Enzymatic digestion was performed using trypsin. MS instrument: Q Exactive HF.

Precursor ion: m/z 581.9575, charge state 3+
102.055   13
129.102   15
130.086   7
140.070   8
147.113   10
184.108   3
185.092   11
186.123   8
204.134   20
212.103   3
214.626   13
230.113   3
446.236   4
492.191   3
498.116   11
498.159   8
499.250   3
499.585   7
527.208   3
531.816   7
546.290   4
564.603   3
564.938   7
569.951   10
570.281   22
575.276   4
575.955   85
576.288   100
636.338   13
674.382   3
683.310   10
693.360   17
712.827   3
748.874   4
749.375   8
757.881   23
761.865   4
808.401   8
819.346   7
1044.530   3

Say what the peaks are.
mz,ion
147.113,y1 +K
204.134,y2 +G
546.290,y5 +ENV
674.382,y6 +K
1044.530,y10
636.338,y12^2+ +AR
693.360,y13^2+ +N
757.881,y14^2+ +E
808.401,y15^2+ +T
230.113,b2 +QT
129.102,y1-H2O
130.086,y1-NH3
186.123,y2-H2O
748.874,y14-H2O^2+
212.103,b2-H2O
527.208,b5-NH3
683.310,b6-NH3
712.827,b13-NH3^2+
761.865,b14-H2O^2+
575.955,p-H2O^3+
576.288,p-NH3^3+
185.092,int PS
499.250,int PSGEK
102.055,immonium E

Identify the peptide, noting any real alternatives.
  QTENARPSGEKENVGK (confidence 0.99)

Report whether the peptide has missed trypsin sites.
1 in total, after K11.

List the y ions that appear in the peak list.
y1, y2, y5, y6, y10, y12, y13, y14 and y15.